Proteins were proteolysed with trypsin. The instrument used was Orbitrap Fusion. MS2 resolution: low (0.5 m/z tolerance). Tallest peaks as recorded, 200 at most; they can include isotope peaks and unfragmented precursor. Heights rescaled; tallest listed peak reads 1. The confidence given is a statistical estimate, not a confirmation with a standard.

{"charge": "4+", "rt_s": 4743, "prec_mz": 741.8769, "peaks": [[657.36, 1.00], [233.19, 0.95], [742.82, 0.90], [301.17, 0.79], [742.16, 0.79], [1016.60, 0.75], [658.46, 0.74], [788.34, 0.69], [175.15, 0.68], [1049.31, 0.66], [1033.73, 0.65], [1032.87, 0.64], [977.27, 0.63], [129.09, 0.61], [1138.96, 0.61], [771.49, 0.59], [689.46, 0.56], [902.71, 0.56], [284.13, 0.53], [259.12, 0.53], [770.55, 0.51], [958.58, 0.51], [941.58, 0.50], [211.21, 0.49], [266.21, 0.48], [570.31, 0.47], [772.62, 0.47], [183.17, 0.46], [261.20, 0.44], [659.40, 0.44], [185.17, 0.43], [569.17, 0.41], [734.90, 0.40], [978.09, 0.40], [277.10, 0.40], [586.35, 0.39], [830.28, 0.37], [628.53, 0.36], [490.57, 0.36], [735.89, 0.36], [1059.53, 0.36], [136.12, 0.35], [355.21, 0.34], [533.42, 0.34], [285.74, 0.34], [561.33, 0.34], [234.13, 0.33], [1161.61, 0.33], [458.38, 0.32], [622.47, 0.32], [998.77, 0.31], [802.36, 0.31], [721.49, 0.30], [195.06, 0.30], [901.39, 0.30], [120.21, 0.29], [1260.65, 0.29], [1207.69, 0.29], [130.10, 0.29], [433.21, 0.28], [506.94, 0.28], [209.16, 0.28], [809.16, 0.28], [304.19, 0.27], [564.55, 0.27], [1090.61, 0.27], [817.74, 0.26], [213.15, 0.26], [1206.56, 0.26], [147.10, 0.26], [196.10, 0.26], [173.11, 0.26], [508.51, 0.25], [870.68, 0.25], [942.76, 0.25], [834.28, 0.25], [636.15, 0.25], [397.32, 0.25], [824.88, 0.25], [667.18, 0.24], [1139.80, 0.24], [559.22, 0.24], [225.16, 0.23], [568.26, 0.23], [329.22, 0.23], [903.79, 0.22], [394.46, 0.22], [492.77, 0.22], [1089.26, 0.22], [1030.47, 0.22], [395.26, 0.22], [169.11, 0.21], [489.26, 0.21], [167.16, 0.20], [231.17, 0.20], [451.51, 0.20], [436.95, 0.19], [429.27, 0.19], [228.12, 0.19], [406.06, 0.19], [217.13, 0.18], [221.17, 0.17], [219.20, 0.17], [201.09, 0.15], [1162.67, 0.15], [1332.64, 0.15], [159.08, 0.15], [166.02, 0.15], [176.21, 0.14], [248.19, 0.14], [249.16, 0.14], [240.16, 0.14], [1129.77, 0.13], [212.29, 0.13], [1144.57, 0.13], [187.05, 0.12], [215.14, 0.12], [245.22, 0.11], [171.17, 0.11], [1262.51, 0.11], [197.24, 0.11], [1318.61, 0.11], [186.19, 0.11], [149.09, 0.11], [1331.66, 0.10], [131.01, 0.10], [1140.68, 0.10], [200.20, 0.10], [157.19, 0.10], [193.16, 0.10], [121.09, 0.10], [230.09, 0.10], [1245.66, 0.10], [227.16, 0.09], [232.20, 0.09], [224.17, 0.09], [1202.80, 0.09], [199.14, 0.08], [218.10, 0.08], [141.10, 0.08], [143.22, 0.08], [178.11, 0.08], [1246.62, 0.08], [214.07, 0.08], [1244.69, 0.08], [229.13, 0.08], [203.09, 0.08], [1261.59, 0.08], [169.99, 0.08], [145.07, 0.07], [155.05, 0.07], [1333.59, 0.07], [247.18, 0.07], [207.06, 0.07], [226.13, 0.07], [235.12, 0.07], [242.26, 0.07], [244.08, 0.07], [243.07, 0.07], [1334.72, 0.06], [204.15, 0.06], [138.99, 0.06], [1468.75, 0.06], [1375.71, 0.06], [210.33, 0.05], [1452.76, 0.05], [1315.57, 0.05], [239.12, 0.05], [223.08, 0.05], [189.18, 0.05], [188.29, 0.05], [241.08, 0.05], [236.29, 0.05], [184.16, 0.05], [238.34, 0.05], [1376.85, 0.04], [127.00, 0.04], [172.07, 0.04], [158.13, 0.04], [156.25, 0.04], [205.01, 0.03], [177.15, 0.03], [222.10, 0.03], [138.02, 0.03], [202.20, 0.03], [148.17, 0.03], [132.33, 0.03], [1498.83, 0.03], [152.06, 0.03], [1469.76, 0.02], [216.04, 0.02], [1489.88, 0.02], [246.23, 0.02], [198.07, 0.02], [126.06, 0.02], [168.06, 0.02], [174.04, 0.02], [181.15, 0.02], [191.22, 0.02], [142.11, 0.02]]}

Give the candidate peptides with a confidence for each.
FIYHKPLLAGDQLHAVMEIMSHEER [99%]

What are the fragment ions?
120.21 Imm-F, 136.12 Imm-Y, 157.19 y1-H2O, 175.15 y1, 233.19 a2, 261.20 b2, 304.19 y2, 433.21 y3, 490.57 y12+++, 561.33 b4, 569.17 b15+++, 570.31 y4, 657.36 y5, 689.46 b5, 734.90 y12++, 788.34 y6, 802.36 y21+++, 817.74 b14++, 901.39 y7, 902.71 b16++, 941.58 y16++, 977.27 y17++, 1030.47 y8, 1032.87 b18++, 1033.73 y18++, 1089.26 b19++, 1138.96 y20++, 1161.61 y9, 1162.67 y9 13C, 1202.80 y21++, 1260.65 y10, 1261.59 y10 13C, 1331.66 y11, 1468.75 y12, 1469.76 y12 13C

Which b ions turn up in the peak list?
b2, b4, b5, b14, b15, b16, b18 and b19.